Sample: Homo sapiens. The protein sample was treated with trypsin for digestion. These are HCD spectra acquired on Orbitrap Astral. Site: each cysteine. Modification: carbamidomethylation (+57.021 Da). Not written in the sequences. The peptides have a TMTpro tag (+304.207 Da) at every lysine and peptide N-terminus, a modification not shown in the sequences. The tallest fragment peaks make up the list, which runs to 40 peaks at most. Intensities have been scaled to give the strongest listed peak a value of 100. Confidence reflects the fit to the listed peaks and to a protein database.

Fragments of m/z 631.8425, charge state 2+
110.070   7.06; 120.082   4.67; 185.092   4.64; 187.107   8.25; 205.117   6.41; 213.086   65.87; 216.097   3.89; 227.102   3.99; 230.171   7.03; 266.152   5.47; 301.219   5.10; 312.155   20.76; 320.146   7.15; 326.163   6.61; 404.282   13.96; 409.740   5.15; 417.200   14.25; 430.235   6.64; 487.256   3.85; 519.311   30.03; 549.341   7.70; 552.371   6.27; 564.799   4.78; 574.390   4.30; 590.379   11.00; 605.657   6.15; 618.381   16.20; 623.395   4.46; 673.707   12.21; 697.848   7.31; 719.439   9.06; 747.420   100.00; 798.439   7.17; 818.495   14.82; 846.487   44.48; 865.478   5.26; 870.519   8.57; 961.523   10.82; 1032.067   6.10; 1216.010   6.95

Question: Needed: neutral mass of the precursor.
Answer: 1261.670 Da = 2 × (m/z − 1.00728).

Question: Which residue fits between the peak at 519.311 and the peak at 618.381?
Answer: The interval measures 99.070 and matches valine (V), residue mass 99.068.

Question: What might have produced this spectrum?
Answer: VDVEVPDVS (prob. 99%)

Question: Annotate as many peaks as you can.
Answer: b4 (747.420), PD internal (213.086), b5 (846.487), b2 (519.311), VPD internal (312.155), b3 (618.381), a5 (818.495), y4 (417.200), b1 (404.282), a3 (590.379), y2-H2O (187.107), y3 (320.146), y2 (205.117), PD-CO internal (185.092)

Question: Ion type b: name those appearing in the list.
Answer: b1, b2, b3, b4 and b5.